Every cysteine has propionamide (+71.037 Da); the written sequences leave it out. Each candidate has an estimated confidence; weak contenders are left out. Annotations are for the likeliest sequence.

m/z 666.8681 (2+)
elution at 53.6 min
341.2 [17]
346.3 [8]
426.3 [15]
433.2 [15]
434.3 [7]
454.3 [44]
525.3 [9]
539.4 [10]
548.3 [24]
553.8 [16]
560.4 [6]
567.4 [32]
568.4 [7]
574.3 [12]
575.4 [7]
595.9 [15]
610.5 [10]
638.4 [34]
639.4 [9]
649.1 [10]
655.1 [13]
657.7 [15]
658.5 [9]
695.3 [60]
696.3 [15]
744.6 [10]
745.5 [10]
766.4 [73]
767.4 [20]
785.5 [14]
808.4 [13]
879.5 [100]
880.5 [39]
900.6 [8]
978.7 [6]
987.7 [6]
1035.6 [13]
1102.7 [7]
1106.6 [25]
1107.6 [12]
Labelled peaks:
ion	m/z
y3	346.3
a5	426.3
y4	433.2
b5	454.3
a6	539.4
y5	548.3
y11^2	553.8
b6	567.4
b6 isotope	568.4
y12^2 or a7	610.5
b7	638.4
b7 isotope	639.4
parent-H2O^2	657.7
y6	695.3
y6 isotope	696.3
y7	766.4
y7 isotope	767.4
b8	785.5
y8	879.5
y8 isotope	880.5
b9	900.6
y9	978.7
b10	987.7
y10	1035.6
y11	1106.6
y11 isotope	1107.6
Rank 1: ILAGVIAFDSGNR
Probability correct: 99%
Modifications: none
Chemical formula: C59H97N17O18
Theoretical neutral mass: 1331.7197 Da
Matched intensity: 81%
Bonds covered: 9 of 12
Order not shown by the fragments: G11-R13

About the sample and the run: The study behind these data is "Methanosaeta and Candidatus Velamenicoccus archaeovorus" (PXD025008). Recorded for this sample: run type: fraction series; organism: Methanosaeta and Candidatus Velamenicoccus archaeovorus (enrichment culture); material: cells; medium: methanogenic medium with limonene as carbon source; extract: 10 000 S pellet (10kS cells); fraction: gel slice 04. For digestion, trypsin was used. Fragment spectra were generated by CID and measured on LTQ Orbitrap Velos. The fragment scans are low resolution (about ±0.5 m/z).